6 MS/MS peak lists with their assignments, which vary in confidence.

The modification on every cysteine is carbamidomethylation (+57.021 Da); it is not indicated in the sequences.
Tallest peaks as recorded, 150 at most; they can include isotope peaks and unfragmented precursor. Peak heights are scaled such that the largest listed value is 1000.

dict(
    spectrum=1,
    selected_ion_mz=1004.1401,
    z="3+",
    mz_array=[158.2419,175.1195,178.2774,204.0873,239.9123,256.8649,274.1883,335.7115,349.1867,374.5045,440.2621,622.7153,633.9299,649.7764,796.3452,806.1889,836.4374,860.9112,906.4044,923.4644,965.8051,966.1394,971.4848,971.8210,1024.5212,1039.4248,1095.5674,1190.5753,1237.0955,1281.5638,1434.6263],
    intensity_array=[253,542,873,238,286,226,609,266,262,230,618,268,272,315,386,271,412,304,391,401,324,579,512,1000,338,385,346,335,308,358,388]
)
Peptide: no reliable match

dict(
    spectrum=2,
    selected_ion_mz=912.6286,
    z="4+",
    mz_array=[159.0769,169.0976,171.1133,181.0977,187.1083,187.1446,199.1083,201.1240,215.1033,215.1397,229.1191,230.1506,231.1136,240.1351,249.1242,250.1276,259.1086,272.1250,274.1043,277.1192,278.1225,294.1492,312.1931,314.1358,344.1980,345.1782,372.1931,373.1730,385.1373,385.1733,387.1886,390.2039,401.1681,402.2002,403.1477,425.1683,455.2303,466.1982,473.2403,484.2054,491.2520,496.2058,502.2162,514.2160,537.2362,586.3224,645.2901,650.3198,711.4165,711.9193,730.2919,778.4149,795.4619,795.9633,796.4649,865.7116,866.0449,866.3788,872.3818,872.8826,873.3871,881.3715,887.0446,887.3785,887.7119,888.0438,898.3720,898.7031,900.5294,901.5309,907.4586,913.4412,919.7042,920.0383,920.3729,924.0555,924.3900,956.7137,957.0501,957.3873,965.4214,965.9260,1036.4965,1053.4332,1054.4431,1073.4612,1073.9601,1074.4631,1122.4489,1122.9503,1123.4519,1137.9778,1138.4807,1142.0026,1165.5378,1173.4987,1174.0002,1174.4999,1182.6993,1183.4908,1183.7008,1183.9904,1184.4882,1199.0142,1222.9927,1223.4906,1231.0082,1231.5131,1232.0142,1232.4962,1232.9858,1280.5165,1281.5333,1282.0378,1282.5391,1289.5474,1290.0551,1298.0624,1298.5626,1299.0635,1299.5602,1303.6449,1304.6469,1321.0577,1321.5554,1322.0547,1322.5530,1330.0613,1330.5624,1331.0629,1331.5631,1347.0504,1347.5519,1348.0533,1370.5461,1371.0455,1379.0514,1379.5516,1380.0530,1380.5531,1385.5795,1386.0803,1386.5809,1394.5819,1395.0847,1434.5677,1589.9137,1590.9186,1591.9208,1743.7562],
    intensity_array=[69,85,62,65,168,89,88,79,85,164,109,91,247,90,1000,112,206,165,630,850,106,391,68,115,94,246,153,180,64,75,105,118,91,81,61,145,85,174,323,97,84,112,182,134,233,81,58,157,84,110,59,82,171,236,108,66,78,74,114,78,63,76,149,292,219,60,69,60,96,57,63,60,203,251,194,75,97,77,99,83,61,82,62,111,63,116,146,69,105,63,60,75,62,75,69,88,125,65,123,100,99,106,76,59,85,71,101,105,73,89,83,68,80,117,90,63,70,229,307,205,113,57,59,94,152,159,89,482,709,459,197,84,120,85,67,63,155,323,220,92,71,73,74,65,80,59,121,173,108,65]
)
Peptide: EFITGDVEPTDAESEWHS(+79.97)ENEEEEKLAGDM(+15.99)K, good
PTMs: phosphorylation on S18 and oxidation on M30
Molecular formula: C150H224N37O65PS
Precursor mass error: +0.9 ppm
Stretches of unproven order: G5-E8, P9-E13, S14-E21, G28-D29, M30-K31
Annotated peaks:
294.15 y2+
466.20 y4+
537.24 y5+
650.32 y6+
778.41 y7+
907.46 y8+
1036.50 y9+
1165.54 y10+
1122.45 y18++
1379.05 y23++
919.70 y23+++
1173.50 y30+++
277.12 b2+
390.20 b3+
491.25 b4+
230.15 y2-CH4SO+
345.18 y3-CH4SO+
402.20 y4-CH4SO+
586.32 y6-CH4SO+
1743.76 y15-H3PO4+
872.38 y15-H3PO4++
965.42 y16-H3PO4++
1073.46 y18-H3PO4++
1137.98 y19-H3PO4++
1231.01 y21-H3PO4++
1281.53 y22-H3PO4++
1330.06 y23-H3PO4++
1347.05 y23-CH4SO++
1394.58 y24-H3PO4++
1434.57 y24-H2O++
259.11 b2-H2O+
372.19 b3-H2O+
473.24 b4-H2O+
645.29 b6-H2O+
249.12 a2+
159.08 int TG
171.11 int PT-CO
181.10 int PT-H2O
187.11 int DV-CO
187.14 int IT-CO
199.11 int PT
201.12 int VE-CO
215.10 int DV
215.14 int IT
229.12 int VE
272.13 int GDV
274.10 int TGD
314.14 int PTD
373.17 int TGDV
385.17 int PTDA
387.19 int EEK
401.17 int GDVE
403.15 int DAES
514.22 int PTDAE
250.13 a2+ M+1
278.12 b2+ M+1
872.88 y15-H3PO4++ M+1
873.39 y15-H3PO4++ M+2
920.04 y23+++ M+1
920.37 y23+++ M+2
965.93 y16-H3PO4++ M+1
1073.96 y18-H3PO4++ M+1
1074.46 y18-H3PO4++ M+2
1122.95 y18++ M+1
1123.45 y18++ M+2
1138.48 y19-H3PO4++ M+1
1231.51 y21-H3PO4++ M+1
1232.01 y21-H3PO4++ M+2
1232.50 y21-H3PO4++ M+3
1282.04 y22-H3PO4++ M+1
1282.54 y22-H3PO4++ M+2
1330.56 y23-H3PO4++ M+1
1331.06 y23-H3PO4++ M+2
1331.56 y23-H3PO4++ M+3
1347.55 y23-CH4SO++ M+1
1348.05 y23-CH4SO++ M+2
1379.55 y23++ M+1
1380.05 y23++ M+2
1380.55 y23++ M+3
1395.08 y24-H3PO4++ M+1

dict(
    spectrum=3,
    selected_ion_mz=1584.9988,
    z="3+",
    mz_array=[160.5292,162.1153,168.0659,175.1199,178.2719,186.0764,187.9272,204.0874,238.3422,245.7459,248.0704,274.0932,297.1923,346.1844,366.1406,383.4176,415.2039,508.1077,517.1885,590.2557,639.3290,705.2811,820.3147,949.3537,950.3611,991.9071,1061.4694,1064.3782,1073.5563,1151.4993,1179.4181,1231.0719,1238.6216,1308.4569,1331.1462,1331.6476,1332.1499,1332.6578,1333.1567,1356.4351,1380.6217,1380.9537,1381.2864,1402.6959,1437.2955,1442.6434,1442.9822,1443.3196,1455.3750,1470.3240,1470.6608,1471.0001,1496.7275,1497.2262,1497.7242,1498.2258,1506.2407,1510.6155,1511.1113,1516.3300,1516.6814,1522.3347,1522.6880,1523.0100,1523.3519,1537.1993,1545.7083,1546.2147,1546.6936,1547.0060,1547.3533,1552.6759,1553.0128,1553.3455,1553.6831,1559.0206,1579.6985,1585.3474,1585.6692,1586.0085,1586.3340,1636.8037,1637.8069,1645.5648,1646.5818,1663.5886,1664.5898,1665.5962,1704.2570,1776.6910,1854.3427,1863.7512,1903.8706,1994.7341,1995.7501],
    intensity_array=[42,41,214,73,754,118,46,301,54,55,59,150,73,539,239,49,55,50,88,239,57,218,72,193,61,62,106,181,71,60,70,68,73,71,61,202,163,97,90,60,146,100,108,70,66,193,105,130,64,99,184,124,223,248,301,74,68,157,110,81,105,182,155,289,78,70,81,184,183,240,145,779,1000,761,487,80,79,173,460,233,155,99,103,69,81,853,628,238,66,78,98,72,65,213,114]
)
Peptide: unknown

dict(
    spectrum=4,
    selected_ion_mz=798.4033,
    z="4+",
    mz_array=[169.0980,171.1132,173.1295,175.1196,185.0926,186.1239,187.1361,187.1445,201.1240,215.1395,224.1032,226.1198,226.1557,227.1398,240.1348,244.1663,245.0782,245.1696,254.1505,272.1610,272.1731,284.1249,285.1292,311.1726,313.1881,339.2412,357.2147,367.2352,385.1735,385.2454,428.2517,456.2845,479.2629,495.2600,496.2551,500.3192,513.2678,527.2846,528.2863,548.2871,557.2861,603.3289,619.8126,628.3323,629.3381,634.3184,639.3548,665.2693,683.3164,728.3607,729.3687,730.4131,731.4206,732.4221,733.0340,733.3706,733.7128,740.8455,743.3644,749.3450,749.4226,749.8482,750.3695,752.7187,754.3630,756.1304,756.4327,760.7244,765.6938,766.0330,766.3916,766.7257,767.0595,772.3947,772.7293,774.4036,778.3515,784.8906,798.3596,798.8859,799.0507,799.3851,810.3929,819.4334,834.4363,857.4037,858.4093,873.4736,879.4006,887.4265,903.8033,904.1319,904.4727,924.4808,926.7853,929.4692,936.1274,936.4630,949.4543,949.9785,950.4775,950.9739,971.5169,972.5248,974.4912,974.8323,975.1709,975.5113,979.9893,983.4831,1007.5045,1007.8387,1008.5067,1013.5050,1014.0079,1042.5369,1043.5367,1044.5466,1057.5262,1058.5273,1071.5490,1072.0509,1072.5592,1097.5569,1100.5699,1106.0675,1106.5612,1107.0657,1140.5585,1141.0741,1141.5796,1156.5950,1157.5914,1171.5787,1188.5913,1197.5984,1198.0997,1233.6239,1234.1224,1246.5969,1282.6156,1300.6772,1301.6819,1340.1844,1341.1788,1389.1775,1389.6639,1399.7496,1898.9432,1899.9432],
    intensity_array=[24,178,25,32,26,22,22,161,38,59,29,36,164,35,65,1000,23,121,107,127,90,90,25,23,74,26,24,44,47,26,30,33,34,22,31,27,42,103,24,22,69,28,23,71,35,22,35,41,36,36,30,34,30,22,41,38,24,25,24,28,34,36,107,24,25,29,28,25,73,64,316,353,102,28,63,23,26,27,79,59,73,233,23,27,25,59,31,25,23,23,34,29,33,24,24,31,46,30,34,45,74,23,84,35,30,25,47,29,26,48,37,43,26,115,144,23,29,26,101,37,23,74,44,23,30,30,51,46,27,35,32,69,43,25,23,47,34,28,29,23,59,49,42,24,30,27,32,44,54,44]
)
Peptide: no reliable match

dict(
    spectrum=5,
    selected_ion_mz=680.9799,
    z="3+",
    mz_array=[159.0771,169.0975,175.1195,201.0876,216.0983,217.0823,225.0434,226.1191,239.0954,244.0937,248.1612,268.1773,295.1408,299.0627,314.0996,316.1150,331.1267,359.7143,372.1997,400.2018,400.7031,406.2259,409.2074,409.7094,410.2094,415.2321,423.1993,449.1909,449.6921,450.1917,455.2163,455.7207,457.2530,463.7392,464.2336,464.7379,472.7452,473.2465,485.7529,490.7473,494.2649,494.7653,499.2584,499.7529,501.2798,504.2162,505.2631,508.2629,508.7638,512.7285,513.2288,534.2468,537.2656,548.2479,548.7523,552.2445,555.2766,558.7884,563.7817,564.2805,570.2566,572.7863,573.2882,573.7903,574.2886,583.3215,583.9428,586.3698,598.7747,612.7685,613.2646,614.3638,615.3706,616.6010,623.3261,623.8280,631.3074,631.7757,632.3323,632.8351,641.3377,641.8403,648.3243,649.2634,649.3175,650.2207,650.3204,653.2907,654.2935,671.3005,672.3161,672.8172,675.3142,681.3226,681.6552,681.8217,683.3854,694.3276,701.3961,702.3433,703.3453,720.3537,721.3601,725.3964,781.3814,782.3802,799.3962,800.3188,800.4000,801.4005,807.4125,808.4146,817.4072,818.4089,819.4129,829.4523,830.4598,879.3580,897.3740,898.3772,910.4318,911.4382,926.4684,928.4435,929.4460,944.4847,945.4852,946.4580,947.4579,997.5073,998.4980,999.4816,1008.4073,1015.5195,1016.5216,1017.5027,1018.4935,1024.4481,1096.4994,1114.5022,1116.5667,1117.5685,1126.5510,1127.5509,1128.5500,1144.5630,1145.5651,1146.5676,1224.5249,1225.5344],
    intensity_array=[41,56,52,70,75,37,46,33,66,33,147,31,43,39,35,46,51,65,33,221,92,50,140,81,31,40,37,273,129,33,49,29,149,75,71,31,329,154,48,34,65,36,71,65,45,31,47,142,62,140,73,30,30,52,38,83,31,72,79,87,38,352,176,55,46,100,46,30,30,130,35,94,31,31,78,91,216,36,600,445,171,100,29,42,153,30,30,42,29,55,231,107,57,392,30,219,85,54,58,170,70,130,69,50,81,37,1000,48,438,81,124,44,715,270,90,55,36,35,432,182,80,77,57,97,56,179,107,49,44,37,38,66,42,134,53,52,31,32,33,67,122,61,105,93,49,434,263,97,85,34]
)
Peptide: KRSELSQDAEPAGS(+79.97)QETK, firm
PTMs: phosphorylation on S14
Molecular formula: C79H134N25O36P
Precursor mass error: +0.9 ppm
Stretches of unproven order: K1-E4, A12-S14, Q15-E16, T17-K18
Annotated peaks:
248.16 y2+
505.26 y4+
800.32 y7+
897.37 y8+
449.19 y8++
501.28 b4+
614.36 b5+
701.40 b6+
829.45 b7+
415.23 b7++
944.48 b8+
472.75 b8++
1015.52 b9+
508.26 b9++
1144.56 b10+
572.79 b10++
631.31 y6-H3PO4+
702.34 y7-H3PO4+
799.40 y8-H3PO4+
879.36 y8-H2O+
400.20 y8-H3PO4++
928.44 y9-H3PO4+
1008.41 y9-H2O+
999.48 y10-H3PO4+
1114.50 y11-H3PO4+
268.18 b2-NH3+
683.39 b6-H2O+
406.23 b7-H2O++
926.47 b8-H2O+
463.74 b8-H2O++
464.23 b8-NH3++
997.51 b9-H2O+
998.50 b9-NH3+
499.26 b9-H2O++
499.75 b9-NH3++
1126.55 b10-H2O+
563.78 b10-H2O++
586.37 a5+
1116.57 a10+
648.32 parent-H3PO4+++
169.10 int PA
201.09 int AE
216.10 int SQ
217.08 int SE
226.12 int PAG
244.09 int QD
316.12 int DAE
331.13 int SQD
650.22 int PAGS(+79.97)QE
400.70 y8-H3PO4++ M+1
449.69 y8++ M+1
450.19 y8++ M+2
464.74 b8-NH3++ M+1
473.25 b8++ M+1
508.76 b9++ M+1
564.28 b10-H2O++ M+1
573.29 b10++ M+1
573.79 b10++ M+2
574.29 b10++ M+3
615.37 b5+ M+1
703.35 y7-H3PO4+ M+1
800.40 y8-H3PO4+ M+1
801.40 y8-H3PO4+ M+2
830.46 b7+ M+1
898.38 y8+ M+1
929.45 y9-H3PO4+ M+1
945.49 b8+ M+1
1016.52 b9+ M+1
1117.57 a10+ M+1
1127.55 b10-H2O+ M+1
1128.55 b10-H2O+ M+2
1145.57 b10+ M+1
1146.57 b10+ M+2

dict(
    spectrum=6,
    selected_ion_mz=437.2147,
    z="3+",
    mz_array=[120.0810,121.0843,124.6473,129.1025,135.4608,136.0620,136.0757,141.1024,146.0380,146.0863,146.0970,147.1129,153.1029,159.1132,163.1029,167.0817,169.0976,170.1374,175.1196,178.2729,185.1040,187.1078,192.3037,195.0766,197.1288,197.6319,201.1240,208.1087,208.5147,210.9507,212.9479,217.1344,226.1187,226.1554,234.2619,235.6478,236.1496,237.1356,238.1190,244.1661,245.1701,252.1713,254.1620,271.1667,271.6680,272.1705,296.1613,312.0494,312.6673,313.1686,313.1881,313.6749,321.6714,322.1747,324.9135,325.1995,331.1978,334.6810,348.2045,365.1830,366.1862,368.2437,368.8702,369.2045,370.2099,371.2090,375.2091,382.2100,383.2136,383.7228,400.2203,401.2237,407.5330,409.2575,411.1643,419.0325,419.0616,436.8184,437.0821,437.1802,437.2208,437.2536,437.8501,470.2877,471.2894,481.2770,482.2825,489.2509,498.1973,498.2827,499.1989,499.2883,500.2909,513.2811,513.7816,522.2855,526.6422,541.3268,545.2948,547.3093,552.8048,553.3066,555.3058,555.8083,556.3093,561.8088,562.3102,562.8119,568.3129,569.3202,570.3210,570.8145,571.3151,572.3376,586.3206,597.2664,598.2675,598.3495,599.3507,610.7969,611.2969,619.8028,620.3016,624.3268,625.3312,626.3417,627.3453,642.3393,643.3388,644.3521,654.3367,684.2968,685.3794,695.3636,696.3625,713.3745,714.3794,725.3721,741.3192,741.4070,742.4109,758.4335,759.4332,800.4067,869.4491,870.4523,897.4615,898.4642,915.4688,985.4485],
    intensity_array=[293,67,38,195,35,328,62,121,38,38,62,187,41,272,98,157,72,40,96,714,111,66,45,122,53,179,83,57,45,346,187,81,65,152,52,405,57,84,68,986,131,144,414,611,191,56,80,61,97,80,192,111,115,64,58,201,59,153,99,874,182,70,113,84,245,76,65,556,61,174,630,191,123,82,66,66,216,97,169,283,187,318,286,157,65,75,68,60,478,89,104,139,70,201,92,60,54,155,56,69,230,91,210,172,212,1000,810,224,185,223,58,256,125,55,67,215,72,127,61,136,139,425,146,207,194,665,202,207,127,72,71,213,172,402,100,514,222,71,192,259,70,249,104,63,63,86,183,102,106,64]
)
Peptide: APRPFGSVSS(+79.97)PK, good; or APRPFGSVS(+79.97)SPK, speculative
PTMs: phosphorylation on S10
Molecular formula: C55H89N16O19P
Precursor mass error: -0.4 ppm
Stretches of unproven order: P4-F5
Annotated peaks (best match):
147.11 y1+
244.17 y2+
411.16 y3+
498.20 y4+
597.27 y5+
684.30 y6+
741.32 y7+
985.45 y9+
619.80 y11++
169.10 b2+
325.20 b3+
163.10 b3++
569.32 b5+
626.34 b6+
313.67 b6++
713.37 b7+
129.10 y1-H2O+
226.16 y2-H2O+
313.19 y3-H3PO4+
400.22 y4-H3PO4+
499.29 y5-H3PO4+
586.32 y6-H3PO4+
522.29 y10-H3PO4++
570.81 y11-H3PO4++
610.80 y11-H2O++
695.36 b7-H2O+
141.10 a2+
541.33 a5+
598.35 a6+
685.38 a7+
437.22 parent+++
401.22 int RPF
498.28 int PRPF
555.31 int PRPFG
642.34 int PRPFGS
120.08 immonium F
121.08 immonium F M+1
245.17 y2+ M+1
499.20 y4+ M+1
500.29 y5-H3PO4+ M+1
570.32 b5+ M+1
571.32 y11-H3PO4++ M+1
598.27 y5+ M+1
599.35 a6+ M+1
611.30 y11-H2O++ M+1
620.30 y11++ M+1
627.35 b6+ M+1
643.34 int PRPFGS M+1
644.35 int PRPFGS M+2
696.36 b7-H2O+ M+1
714.38 b7+ M+1

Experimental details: The study's record names Saccharomyces cerevisiae and Homo sapiens. Acquisition instrument: Orbitrap Fusion Lumos.